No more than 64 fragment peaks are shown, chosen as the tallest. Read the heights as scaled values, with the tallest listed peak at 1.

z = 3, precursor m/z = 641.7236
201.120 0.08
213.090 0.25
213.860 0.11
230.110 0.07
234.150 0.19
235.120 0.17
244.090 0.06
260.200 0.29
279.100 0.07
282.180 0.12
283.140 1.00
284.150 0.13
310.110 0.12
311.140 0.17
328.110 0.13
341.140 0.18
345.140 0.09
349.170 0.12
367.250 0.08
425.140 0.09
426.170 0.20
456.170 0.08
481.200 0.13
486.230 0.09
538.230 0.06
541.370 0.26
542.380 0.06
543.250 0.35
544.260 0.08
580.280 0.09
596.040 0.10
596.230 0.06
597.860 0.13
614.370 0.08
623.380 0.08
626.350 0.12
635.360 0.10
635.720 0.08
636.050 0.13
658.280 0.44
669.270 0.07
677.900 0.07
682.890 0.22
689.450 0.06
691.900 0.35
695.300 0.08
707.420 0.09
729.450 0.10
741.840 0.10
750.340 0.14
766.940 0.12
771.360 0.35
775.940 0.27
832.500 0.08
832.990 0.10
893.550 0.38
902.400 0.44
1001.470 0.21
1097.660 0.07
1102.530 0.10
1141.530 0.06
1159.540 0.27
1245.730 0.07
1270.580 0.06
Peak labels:
260.200,y2 +LK
541.370,y5 +PAI
1097.660,y11
597.860,y12++ +P
893.550,y17++
596.040,y17+++
235.120,b2 +HP
729.450,b6
635.360,b12++
691.900,b13++ +I
775.940,b15++ +PA
832.500,b16++ +I
626.350,b12-H2O++
682.890,b13-H2O++
766.940,b15-H2O++
635.720,prec-H2O+++
636.050,prec-NH3+++
282.180,int(IPA)
689.450,int(PIRPKP)
Proposed peptides: {"HPIRPKPPSATSIPAILK": "probable, 90%"}
Chemical formula: C89H151N25O22; Monoisotopic mass: 1922.1466 Da; Bonds covered: 8 of 17; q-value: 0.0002; Cleavage: one end was not made by the enzyme; Residues whose order the peaks leave open: I3-K6, P8-S12, P14-A15, L17-K18

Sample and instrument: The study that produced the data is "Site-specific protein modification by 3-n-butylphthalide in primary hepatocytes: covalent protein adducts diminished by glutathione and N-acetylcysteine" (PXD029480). Organism of origin: Rattus norvegicus. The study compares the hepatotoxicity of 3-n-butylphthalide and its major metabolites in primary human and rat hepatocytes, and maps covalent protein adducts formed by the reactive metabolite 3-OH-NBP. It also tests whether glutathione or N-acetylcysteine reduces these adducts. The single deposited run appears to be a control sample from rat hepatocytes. The sample was digested using trypsin. Recorded on Q Exactive HF-X.